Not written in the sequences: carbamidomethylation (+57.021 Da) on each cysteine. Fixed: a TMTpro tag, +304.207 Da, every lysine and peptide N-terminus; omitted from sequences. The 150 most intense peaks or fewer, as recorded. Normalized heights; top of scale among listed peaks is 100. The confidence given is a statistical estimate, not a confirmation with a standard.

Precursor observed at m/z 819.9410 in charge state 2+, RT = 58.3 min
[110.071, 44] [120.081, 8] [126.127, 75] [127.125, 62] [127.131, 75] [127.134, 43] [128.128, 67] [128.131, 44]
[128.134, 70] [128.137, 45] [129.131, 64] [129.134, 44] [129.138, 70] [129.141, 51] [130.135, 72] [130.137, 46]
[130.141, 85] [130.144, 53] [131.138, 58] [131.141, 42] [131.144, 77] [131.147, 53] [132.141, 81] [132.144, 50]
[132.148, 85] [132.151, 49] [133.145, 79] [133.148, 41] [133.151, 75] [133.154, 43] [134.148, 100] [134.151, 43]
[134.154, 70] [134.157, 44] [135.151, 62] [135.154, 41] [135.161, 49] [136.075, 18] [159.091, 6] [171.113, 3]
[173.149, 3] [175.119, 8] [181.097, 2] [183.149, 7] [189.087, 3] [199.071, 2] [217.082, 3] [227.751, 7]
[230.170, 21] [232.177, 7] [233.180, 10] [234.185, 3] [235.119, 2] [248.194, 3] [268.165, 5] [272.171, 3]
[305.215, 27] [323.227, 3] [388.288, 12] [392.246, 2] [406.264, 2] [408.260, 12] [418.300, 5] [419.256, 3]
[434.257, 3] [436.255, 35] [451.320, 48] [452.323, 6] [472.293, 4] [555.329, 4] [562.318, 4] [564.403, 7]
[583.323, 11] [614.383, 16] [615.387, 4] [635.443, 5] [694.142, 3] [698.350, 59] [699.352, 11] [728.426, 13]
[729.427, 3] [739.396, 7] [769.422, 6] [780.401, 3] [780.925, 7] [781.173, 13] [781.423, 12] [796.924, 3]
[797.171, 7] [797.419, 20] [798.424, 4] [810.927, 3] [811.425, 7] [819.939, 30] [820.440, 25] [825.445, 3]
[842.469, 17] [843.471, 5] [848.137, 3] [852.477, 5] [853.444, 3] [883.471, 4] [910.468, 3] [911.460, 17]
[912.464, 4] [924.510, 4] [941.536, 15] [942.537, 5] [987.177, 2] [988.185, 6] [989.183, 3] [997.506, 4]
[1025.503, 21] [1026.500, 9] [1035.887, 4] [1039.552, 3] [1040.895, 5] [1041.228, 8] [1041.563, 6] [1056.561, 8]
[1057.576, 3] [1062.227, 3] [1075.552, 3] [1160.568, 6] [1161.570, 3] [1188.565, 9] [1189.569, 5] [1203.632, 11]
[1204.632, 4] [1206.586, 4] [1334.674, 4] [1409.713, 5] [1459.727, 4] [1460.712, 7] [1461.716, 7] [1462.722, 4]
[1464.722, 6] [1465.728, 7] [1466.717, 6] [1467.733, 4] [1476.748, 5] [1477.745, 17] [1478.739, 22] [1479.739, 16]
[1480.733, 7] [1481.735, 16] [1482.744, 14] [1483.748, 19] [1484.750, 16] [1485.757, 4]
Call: MFDVNNYK
Conf.: firm, 99%
Lower-ranked matches: n/a
Formula: C62[13C]14H117N13[15N]4O20S
Theoretical neutral mass: 1637.8733 Da
Mass error: -3.5 ppm
Share of listed intensity explained: 84%
Cleavages seen: 7 of 7
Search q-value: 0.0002
Protein match: Transcription termination factor 1 (TTF1, Q15361)
Species: Homo sapiens
Order taken from the database: none
Peak labels:
- 120.081: Imm-F
- 126.127: reporter ion
- 127.125: reporter ion
- 127.131: reporter ion
- 127.134: reporter ion
- 128.128: reporter ion
- 128.131: reporter ion
- 128.134: reporter ion
- 128.137: reporter ion
- 129.131: reporter ion
- 129.134: reporter ion
- 129.138: reporter ion
- 129.141: reporter ion
- 130.135: reporter ion
- 130.137: reporter ion
- 130.141: reporter ion
- 130.144: reporter ion
- 131.138: reporter ion
- 131.141: reporter ion
- 131.144: reporter ion
- 131.147: reporter ion
- 132.141: reporter ion
- 132.144: reporter ion
- 132.148: reporter ion
- 132.151: reporter ion
- 133.145: reporter ion
- 133.148: reporter ion
- 133.151: reporter ion
- 133.154: reporter ion
- 134.148: reporter ion
- 134.151: reporter ion
- 134.154: reporter ion
- 134.157: reporter ion
- 135.151: reporter ion
- 135.154: reporter ion
- 135.161: reporter ion
- 136.075: Imm-Y
- 305.215: whole tag
- 408.260: a1
- 436.255: b1
- 451.320: y1
- 452.323: y1 M+1
- 555.329: a2
- 583.323: b2
- 614.383: y2
- 615.387: y2 M+1
- 698.350: b3
- 699.352: b3 M+1
- 728.426: y3
- 729.427: y3 M+1
- 769.422: a4
- 797.419: b4
- 798.424: b4 M+1
- 811.425: p-NH3++
- 819.939: p++
- 820.440: p++ M+1
- 825.445: y4-NH3
- 842.469: y4
- 843.471: y4 M+1
- 883.471: a5
- 911.460: b5
- 912.464: b5 M+1
- 924.510: y5-NH3
- 941.536: y5
- 942.537: y5 M+1
- 997.506: a6
- 1025.503: b6
- 1026.500: b6 M+1
- 1056.561: y6
- 1160.568: a7
- 1161.570: a7 M+1
- 1188.565: b7
- 1189.569: b7 M+1
- 1203.632: y7
- 1204.632: y7 M+1

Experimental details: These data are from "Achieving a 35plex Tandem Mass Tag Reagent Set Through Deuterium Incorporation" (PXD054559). Sample from Homo sapiens. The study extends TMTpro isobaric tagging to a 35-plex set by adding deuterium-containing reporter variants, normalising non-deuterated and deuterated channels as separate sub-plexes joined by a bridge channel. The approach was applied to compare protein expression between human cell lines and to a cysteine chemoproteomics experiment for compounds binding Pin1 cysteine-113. Sample conditions: material: cells. The enzyme used for digestion was trypsin. These are HCD spectra.